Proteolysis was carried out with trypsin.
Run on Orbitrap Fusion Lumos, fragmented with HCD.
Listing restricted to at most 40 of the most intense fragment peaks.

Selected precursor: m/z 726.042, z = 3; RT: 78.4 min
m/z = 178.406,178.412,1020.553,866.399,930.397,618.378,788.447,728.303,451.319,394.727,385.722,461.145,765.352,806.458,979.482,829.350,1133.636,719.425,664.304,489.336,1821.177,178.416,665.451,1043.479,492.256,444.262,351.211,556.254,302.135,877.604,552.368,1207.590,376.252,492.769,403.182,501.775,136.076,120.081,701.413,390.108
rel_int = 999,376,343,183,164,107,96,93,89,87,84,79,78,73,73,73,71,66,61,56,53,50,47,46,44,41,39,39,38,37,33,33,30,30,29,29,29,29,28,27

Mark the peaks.
556.254 y4 | 728.303 y6 +GD | 829.350 y7 +T | 930.397 y8 +T | 1043.479 y9 +I | 376.252 b1 +[TMTpro]-A | 489.336 b2 +L | 618.378 b3 +E | 719.425 b4 +T | 806.458 b5 +S | 1020.553 b7 +VD | 1133.636 b8 +L | 492.256 y4-CH4SO | 664.304 y6-CH4SO | 765.352 y7-CH4SO | 866.399 y8-CH4SO | 979.482 y9-CH4SO | 1207.590 y11-CH4SO | 701.413 b4-H2O | 788.447 b5-H2O | 302.135 internal-SVD | 403.182 internal-TSVD | 120.081 Imm-F

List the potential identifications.
[TMTpro]-ALETSVDLITTGDFM[Oxidation]SR (99%)